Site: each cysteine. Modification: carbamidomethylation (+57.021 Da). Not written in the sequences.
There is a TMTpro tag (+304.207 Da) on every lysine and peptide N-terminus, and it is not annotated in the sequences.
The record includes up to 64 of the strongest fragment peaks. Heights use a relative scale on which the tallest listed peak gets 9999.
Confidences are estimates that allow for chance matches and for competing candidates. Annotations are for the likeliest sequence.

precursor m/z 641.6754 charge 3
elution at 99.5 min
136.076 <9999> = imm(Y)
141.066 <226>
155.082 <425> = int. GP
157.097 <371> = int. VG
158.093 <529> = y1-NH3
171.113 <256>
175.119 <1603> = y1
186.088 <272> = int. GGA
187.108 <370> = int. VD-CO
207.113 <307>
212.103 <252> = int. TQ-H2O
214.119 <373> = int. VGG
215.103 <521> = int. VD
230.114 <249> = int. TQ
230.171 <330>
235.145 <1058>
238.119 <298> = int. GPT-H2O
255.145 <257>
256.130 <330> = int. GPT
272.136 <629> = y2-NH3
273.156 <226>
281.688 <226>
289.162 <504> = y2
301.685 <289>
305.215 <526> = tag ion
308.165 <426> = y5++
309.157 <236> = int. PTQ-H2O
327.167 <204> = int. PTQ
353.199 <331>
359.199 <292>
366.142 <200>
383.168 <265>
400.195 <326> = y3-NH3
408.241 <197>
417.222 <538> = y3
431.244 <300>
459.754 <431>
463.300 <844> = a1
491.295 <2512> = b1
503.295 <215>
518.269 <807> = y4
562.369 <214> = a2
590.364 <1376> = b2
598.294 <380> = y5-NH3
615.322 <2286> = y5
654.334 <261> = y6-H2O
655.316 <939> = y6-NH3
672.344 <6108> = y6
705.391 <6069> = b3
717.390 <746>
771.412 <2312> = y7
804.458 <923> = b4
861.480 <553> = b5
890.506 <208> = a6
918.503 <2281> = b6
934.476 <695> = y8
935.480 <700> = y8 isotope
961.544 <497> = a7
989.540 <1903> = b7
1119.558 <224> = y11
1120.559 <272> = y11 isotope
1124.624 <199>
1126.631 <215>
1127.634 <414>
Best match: WVDVGGAYVGPTQNR
Estimated confidence: almost certain
Theoretical neutral mass: 1921.9971 Da
Mass error: +3.8 ppm
Source protein: Amine oxidase [flavin-containing] A (Maoa, P21396)
Location: 62-76
Protein's organism: Rattus norvegicus

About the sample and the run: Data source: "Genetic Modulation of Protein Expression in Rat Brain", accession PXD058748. The origin of the sample is Rattus norvegicus. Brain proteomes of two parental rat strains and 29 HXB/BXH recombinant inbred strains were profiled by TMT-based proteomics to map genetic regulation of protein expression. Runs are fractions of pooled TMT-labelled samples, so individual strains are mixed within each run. Sample conditions: material: whole brain. For digestion, trypsin was used. MS/MS on Orbitrap Fusion, fragmentation by HCD.